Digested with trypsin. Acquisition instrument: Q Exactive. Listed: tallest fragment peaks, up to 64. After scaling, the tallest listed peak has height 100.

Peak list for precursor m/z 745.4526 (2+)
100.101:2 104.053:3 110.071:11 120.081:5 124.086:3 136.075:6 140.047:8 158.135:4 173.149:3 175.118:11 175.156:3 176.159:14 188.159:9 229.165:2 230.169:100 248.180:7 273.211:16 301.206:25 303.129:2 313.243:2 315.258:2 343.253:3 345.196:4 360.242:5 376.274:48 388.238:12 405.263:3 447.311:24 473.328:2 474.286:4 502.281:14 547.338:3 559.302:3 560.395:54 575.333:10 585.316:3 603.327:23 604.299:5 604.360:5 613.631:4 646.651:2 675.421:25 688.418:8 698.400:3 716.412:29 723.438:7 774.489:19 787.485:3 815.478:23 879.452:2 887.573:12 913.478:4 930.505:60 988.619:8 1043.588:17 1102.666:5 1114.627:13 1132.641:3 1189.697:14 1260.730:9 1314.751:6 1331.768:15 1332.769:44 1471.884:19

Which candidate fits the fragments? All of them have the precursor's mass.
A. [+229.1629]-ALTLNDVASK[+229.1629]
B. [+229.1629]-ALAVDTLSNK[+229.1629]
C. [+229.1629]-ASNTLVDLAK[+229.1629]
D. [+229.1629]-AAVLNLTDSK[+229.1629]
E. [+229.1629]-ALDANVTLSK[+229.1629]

C - [+229.1629]-ASNTLVDLAK[+229.1629]. Matched b and y ions stand at 4 for A, 4 for B, 18 for C, 4 for D and 4 for E.

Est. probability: 0.99
Fragment assignments: intact tag = 230.169, a1 = 273.211, b1 = 301.206, int(SNT) = 303.129, a2 = 360.242, y1 = 376.274, b2 = 388.238, y2 = 447.311, a3 = 474.286, b3 = 502.281, y3 = 560.395, a4 = 575.333, b4-H2O = 585.316, b4 = 603.327, y4 = 675.421, a5 = 688.418, b5-H2O = 698.400, b5 = 716.412, y5 = 774.489, a6 = 787.485, b6 = 815.478, y6 = 887.573, b7-NH3 = 913.478, b7 = 930.505, y7 = 988.619, b8 = 1043.588, y8 = 1102.666, b9 = 1114.627, y9 = 1189.697